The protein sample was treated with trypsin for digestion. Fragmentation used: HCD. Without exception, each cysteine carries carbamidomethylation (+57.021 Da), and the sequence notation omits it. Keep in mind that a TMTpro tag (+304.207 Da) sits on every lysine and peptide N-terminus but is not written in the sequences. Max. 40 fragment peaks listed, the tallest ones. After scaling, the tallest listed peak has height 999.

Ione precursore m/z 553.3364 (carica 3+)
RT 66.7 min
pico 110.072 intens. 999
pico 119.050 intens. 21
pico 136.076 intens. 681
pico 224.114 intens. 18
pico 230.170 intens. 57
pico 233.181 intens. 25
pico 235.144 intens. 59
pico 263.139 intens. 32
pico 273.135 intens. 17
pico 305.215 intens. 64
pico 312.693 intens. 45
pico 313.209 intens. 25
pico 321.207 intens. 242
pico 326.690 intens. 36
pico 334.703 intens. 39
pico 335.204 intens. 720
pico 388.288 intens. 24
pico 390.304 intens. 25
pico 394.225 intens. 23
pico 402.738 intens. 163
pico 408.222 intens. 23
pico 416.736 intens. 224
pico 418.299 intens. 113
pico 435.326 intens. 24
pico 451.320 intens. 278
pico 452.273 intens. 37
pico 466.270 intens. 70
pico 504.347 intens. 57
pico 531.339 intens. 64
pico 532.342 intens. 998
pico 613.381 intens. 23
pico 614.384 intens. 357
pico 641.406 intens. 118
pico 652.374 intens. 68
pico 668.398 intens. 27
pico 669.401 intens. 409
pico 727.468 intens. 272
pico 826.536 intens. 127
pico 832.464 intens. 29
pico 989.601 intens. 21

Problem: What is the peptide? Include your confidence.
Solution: LNHYVLYK
Confidence in the match: high

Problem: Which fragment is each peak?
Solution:
* 110.072 = imm H
* 136.076 = imm Y
* 235.144 = int. YV-28
* 263.139 = int. YV
* 305.215 = whole tag
* 326.690 = b3-17(2+)
* 335.204 = b3(2+)
* 390.304 = a1
* 408.222 = b4-17(2+)
* 416.736 = b4(2+)
* 418.299 = b1
* 451.320 = y1
* 466.270 = b5(2+)
* 504.347 = a2
* 532.342 = b2
* 614.384 = y2
* 641.406 = a3
* 652.374 = b3-17
* 669.401 = b3
* 727.468 = y3
* 826.536 = y4
* 832.464 = b4
* 989.601 = y5